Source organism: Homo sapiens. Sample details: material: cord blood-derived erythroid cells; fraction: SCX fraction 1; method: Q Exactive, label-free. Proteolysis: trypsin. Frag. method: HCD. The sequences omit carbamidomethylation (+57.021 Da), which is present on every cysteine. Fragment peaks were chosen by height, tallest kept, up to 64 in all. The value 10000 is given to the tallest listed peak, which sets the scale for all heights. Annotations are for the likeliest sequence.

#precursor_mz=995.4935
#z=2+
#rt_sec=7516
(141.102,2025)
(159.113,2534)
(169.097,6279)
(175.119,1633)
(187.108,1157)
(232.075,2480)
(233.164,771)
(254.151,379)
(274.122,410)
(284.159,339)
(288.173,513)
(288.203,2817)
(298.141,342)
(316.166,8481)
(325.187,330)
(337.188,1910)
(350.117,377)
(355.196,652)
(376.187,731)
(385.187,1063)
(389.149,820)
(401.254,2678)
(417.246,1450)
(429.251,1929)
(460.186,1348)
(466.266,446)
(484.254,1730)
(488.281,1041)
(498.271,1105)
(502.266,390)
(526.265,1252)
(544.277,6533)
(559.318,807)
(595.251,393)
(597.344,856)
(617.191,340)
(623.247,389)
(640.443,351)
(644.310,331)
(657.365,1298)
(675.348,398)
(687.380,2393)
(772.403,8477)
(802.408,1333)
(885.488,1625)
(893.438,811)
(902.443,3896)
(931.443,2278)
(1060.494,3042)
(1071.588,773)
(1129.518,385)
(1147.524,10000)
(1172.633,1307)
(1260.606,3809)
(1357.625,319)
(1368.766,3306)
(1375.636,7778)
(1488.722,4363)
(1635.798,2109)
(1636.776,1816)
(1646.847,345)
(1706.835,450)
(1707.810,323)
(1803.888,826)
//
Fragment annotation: y1 +R 175.119, y2 +L 288.203, y3 +E 417.246, y4 +A 488.281, y5 +A 559.318, y6 +Q 687.380, y7 +D 802.408, y8 +E 931.443, y9 +E 1060.494, y10 +S 1147.524, y11 +I 1260.606, y12 +D 1375.636, y13 +I 1488.722, y14 +F 1635.798, y15 +A 1706.835, y16 +P 1803.888, y16^2+ 902.443, b2 +SV 187.108, b3 +P 284.159, b4 +A 355.196, b5 +F 502.266, y10-H2O 1129.518, y12-H2O 1357.625, y16-H2O^2+ 893.438, b2-H2O 169.097, b4-H2O 337.188, b5-H2O 484.254, b6-H2O 597.344, a2 159.113, PAF internal 316.166, FID internal 376.187, PAFI internal 429.251, PAFID internal 544.277, PAFIDI internal 657.365
Sequences that fit:
1. SVPAFIDISEEDQAAELR 99%
Modifications: none
Chemical formula: C86H136N22O32
Precursor error: +1.7 ppm
Share of listed intensity explained: 70%
Protein: Eukaryotic translation initiation factor 3 subunit M (EIF3M, Q7L2H7)
Measured neutral mass: 1988.972 Da
Stretches of unproven order: S1-V2